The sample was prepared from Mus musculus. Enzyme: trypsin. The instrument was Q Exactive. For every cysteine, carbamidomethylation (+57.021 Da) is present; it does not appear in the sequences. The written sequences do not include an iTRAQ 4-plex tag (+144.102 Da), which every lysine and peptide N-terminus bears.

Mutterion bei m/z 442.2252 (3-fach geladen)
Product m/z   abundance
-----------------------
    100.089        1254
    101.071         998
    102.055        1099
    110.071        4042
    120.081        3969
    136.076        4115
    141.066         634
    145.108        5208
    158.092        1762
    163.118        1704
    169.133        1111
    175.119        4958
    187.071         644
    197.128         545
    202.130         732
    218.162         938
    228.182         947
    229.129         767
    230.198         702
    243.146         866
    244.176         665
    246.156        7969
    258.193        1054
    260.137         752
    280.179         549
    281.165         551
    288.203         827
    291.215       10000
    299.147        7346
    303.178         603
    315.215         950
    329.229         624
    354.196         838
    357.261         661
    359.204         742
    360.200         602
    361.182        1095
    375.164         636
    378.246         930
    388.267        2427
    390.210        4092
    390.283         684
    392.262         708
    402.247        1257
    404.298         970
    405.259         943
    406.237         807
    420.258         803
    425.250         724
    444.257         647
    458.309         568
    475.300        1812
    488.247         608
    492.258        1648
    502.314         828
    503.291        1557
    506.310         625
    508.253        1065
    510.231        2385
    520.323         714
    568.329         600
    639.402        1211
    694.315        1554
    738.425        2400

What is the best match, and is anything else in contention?
TSGLQGEFDAR
Conf.: 99%

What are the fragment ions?
b1 = 246.16 | intact tag = 145.11 | y1 = 175.12 | b3 = 390.21 | imm(F) = 120.08 | a4 = 475.30 | y1-NH3 = 158.09 | b4 = 503.29 | y6 = 694.32 | imm(E) = 102.06 | y3 = 361.18 | y4 = 508.25 | imm(Q) = 101.07 | a1 = 218.16 | y2-NH3 = 229.13